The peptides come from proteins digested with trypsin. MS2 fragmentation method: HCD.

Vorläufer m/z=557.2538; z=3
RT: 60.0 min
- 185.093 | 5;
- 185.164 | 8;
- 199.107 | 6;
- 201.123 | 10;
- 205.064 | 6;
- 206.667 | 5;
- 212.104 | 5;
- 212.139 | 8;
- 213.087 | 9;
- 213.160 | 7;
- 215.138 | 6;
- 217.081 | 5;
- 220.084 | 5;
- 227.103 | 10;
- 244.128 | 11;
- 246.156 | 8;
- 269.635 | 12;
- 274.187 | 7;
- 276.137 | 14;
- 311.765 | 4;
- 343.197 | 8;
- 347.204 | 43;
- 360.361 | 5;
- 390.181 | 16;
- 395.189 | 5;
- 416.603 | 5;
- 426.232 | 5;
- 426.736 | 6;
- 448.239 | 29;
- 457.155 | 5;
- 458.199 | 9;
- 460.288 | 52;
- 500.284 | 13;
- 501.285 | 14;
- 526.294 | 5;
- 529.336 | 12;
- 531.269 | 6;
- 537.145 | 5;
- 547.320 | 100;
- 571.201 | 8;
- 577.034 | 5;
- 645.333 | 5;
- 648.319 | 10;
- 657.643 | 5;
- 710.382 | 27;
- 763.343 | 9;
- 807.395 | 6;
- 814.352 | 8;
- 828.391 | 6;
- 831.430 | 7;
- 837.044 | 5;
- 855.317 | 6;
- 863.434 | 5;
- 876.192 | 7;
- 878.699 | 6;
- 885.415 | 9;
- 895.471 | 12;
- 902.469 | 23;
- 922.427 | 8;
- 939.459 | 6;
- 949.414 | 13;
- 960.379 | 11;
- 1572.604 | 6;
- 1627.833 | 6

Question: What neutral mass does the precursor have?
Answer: Neutral mass = 3 × (m/z − 1.00728) = 1668.740 Da.

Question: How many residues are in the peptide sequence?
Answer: 14 residues.

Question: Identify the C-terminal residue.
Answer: Residue: arginine (R).

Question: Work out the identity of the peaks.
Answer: 246.156 (y2), 347.204 (y3), 460.288 (y4), 547.320 (y5), 710.382 (y6), 939.459 (y8), 276.137 (b2), 390.181 (b3), 960.379 (b8), 807.395 (y7-NH3), 922.427 (y8-NH3), 212.139 (b2-CH4SO), 185.093 (int(PD-CO)), 201.123 (int(SI)), 212.104 (int(NP)), 213.087 (int(PD)), 215.138 (int(IT)), 457.155 (int(PDED)), 571.201 (int(PDEDN))

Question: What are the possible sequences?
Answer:
1) M(+15.99)KNPDEDNYSITAR (99%)